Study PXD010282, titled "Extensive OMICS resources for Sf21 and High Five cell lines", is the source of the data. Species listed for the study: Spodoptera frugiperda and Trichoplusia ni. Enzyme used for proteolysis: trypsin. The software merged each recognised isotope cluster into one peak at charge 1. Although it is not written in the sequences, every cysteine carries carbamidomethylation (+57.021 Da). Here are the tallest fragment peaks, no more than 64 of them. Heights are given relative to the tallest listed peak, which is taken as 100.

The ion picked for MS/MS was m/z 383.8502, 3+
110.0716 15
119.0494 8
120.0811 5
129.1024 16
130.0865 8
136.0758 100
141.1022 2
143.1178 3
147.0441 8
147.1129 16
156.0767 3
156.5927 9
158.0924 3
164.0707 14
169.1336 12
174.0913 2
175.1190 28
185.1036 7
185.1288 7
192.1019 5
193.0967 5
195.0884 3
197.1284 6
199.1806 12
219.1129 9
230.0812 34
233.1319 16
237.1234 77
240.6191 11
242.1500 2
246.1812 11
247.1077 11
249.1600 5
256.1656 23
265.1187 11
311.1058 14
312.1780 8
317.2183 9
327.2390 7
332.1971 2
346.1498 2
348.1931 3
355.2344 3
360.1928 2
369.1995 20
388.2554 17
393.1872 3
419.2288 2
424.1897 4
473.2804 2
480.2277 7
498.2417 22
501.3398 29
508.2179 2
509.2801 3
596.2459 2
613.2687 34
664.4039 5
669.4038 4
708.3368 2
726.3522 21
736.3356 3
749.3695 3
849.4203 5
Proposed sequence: YM(+15.99)IIDEGHR
Confidence: confident
Lower-ranked matches: nothing close
PTMs: oxidation on M2 | Theoretical neutral mass: 1148.5284 Da | Precursor mass error: +0.3 ppm | Backbone bonds with an ion: 7 of 8
Labelled peaks: H immonium at 110.0716 | Y immonium at 136.0758 | y2²⁺ at 156.5927 | y1-NH3 at 158.0924 | y1 at 175.1190 | y3²⁺ at 185.1036 | internal GH at 195.0884 | y4-H2O²⁺ at 240.6191 | b2-CH4SO at 247.1077 | b2 at 311.1058 | y2 at 312.1780 | b3-CH4SO at 360.1928 | y3 at 369.1995 | b3 at 424.1897 | y4-H2O at 480.2277 | y4 at 498.2417 | y5-NH3 at 596.2459 | y5 at 613.2687 | y6-H2O at 708.3368 | y6 at 726.3522